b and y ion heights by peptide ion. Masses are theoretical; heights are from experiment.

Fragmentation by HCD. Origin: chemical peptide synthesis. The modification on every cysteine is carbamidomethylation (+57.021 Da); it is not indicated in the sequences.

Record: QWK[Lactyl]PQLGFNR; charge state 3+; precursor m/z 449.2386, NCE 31
493.252 (100) <y4>
606.336 (39) <y5>
515.261 (34) <b3>
175.119 (19) <y1>
436.230 (18) <y3>
289.162 (16) <y2>
306.661 (8) <b4^2>
612.314 (7) <b4>
370.690 (4) <b5^2>
740.373 (3) <b5>
218.619 (3) <y3^2>
247.130 (3) <y4^2>
529.277 (2) <b8^2>
416.227 (2) <y7^2>
586.298 (1) <b9^2>
303.672 (1) <y5^2>
427.232 (1) <b6^2>
734.394 (1) <y6>
831.447 (1) <y7>

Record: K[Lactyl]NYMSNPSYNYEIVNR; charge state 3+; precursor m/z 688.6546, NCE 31
630.357 (100) <y5>
793.420 (100) <y6>
315.166 (99) <b2>
478.230 (91) <b3>
907.463 (87) <y7>
501.314 (69) <y4>
388.230 (67) <y3>
175.119 (63) <y1>
1070.526 (52) <y8>
810.345 (50) <b6>
289.162 (37) <y2>
627.809 (32) <y10^2>
609.270 (22) <b4>
728.347 (13) <y12^2>
696.302 (12) <b5>
994.430 (11) <b8>
932.420 (11) <y15^2>
535.767 (9) <y8^2>
1271.536 (7) <b10>
251.161 (7) <y4^2>
1157.559 (7) <y9>
1254.611 (6) <y10>
497.719 (6) <b8^2>
397.214 (5) <y6^2>
875.399 (4) <y14^2>
907.398 (3) <b7>
888.401 (3) <b14^2>
405.676 (2) <b6^2>
348.655 (1) <b5^2>
1157.493 (1) <b9>

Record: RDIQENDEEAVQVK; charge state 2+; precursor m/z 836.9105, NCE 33
1200.513 (100) <b10>
1299.581 (84) <b11>
1427.640 (54) <b12>
1129.476 (49) <b9>
871.390 (40) <b7>
565.241 (37) <b9^2>
246.181 (35) <y2>
1000.433 (30) <b8>
147.113 (28) <y1>
600.760 (26) <b10^2>
374.240 (20) <y3>
756.363 (19) <b6>
1526.708 (14) <b13>
642.321 (14) <b5>
513.278 (13) <b4>
500.720 (13) <b8^2>
473.308 (11) <y4>
544.345 (10) <y5>
272.135 (8) <b2>
802.430 (7) <y7>
385.219 (7) <b3>
650.294 (5) <b11^2>
436.199 (4) <b7^2>
673.388 (4) <y6>
714.323 (3) <b12^2>
763.858 (2) <b13^2>
1031.500 (2) <y9>
1401.686 (2) <y12>
917.457 (1) <y8>
1160.543 (1) <y10>
1516.713 (1) <y13>
1288.602 (1) <y11>

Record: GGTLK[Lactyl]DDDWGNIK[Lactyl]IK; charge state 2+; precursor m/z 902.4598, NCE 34
1275.622 (100) <y10>
460.313 (96) <y3>
147.113 (62) <y1>
744.461 (55) <y6>
216.098 (51) <b3>
930.541 (47) <y7>
1475.738 (41) <y11>
1160.595 (40) <y9>
260.197 (38) <y2>
329.182 (28) <b4>
1045.568 (22) <y8>
573.397 (18) <y4>
738.372 (17) <y11^2>
687.440 (15) <y5>

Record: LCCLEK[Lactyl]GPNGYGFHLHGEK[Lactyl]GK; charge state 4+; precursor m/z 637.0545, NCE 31
701.349 (100) <y12^2>
727.373 (100) <y6>
274.122 (91) <b2>
591.307 (70) <y10^2>
835.408 (60) <y15^2>
147.113 (57) <y1>
538.267 (56) <y14^3>
806.897 (55) <y14^2>
758.371 (46) <y13^2>
811.376 (42) <y20^3>
204.134 (36) <y2>
672.838 (33) <y11^2>
590.314 (30) <y5>
784.847 (26) <b13^2>
1124.585 (24) <y9>
404.250 (24) <y3>
781.361 (21) <b19^3>
623.980 (19) <y16^3>
1401.691 (13) <y12>
533.293 (12) <y4>
364.190 (11) <y6^2>
505.916 (7) <y13^3>
840.457 (6) <y7>
711.313 (5) <b12^2>
1181.606 (5) <y10>
1171.538 (4) <b19^2>
1515.734 (4) <y13>
1030.470 (4) <b8>
1144.513 (3) <b9>
977.516 (3) <y8>
547.237 (3) <b4>

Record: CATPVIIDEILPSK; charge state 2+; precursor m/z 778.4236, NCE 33
333.123 (100) <b3>
331.198 (97) <y3>
1223.725 (75) <y11>
232.075 (66) <b2>
1027.603 (38) <y9>
914.519 (31) <y8>
444.282 (23) <y4>
801.435 (19) <y7>
147.113 (17) <y1>
1324.772 (14) <y12>
686.408 (12) <y6>
1126.672 (12) <y10>
234.145 (10) <y2>
612.366 (10) <y11^2>
529.244 (5) <b5>
642.328 (3) <b6>
557.366 (3) <y5>
755.412 (2) <b7>
430.175 (2) <b4>
999.482 (2) <b9>
698.408 (2) <y13^2>
401.221 (1) <y7^2>